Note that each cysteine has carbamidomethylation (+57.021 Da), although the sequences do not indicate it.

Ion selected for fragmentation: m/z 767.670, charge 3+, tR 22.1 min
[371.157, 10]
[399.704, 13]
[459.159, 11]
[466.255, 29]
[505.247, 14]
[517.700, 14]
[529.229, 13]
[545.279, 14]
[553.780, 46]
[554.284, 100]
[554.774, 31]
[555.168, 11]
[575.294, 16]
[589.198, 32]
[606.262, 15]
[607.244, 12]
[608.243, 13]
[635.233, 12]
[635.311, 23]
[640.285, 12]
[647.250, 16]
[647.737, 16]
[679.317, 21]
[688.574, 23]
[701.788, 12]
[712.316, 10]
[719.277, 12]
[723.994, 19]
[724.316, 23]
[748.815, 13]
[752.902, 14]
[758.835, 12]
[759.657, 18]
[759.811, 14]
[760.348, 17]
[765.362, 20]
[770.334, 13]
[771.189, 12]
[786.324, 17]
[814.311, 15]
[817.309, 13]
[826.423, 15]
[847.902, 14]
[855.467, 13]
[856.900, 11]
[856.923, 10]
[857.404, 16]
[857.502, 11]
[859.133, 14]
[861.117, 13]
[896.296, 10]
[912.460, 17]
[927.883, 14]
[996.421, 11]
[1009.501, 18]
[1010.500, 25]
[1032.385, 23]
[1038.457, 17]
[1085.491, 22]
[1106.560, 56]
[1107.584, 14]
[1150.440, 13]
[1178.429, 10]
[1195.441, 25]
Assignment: MPACEPVCSYPPSIAHGHYK
Conf.: 90%
Modified residues: only the fixed ones; Molecular formula: C101H149N27O29S3; Calculated monoisotopic mass: 2300.0177 Da; Explained intensity: 32%; Cleavages seen: 9 of 19; Precursor neutral mass: 2299.988 Da
Marked peaks:
[371.157, 10] (none)
[399.704, 13] (none)
[459.159, 11] (none)
[466.255, 29] (none)
[505.247, 14] (none)
[517.700, 14] (none)
[529.229, 13] (none)
[545.279, 14] (y10-NH3++)
[553.780, 46] (y10++)
[554.284, 100] (none)
[554.774, 31] (none)
[555.168, 11] (none)
[575.294, 16] (none)
[589.198, 32] (b5)
[606.262, 15] (none)
[607.244, 12] (int. PVCSY)
[608.243, 13] (none)
[635.233, 12] (none)
[635.311, 23] (y11++)
[640.285, 12] (none)
[647.250, 16] (none)
[647.737, 16] (none)
[679.317, 21] (none)
[688.574, 23] (none)
[701.788, 12] (none)
[712.316, 10] (none)
[719.277, 12] (none)
[723.994, 19] (y19+++)
[724.316, 23] (none)
[748.815, 13] (none)
[752.902, 14] (none)
[758.835, 12] (y13++)
[759.657, 18] (none)
[759.811, 14] (none)
[760.348, 17] (none)
[765.362, 20] (none)
[770.334, 13] (none)
[771.189, 12] (none)
[786.324, 17] (none)
[814.311, 15] (none)
[817.309, 13] (none)
[826.423, 15] (none)
[847.902, 14] (y15-H2O++)
[855.467, 13] (none)
[856.900, 11] (none)
[856.923, 10] (y15++)
[857.404, 16] (none)
[857.502, 11] (none)
[859.133, 14] (none)
[861.117, 13] (none)
[896.296, 10] (none)
[912.460, 17] (y8)
[927.883, 14] (b17++)
[996.421, 11] (b18++)
[1009.501, 18] (y9)
[1010.500, 25] (none)
[1032.385, 23] (b9)
[1038.457, 17] (none)
[1085.491, 22] (y19++)
[1106.560, 56] (y10)
[1107.584, 14] (none)
[1150.440, 13] (none)
[1178.429, 10] (none)
[1195.441, 25] (b10)

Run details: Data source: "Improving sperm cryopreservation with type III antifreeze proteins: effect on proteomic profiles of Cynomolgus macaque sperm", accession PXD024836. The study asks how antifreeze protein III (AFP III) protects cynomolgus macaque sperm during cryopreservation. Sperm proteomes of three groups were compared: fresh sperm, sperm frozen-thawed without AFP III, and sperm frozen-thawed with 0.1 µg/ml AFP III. Recorded for this sample: organism: Macaca fascicularis; material: sperm. Proteins were cut into peptides with trypsin. Source instrument: timsTOF Pro.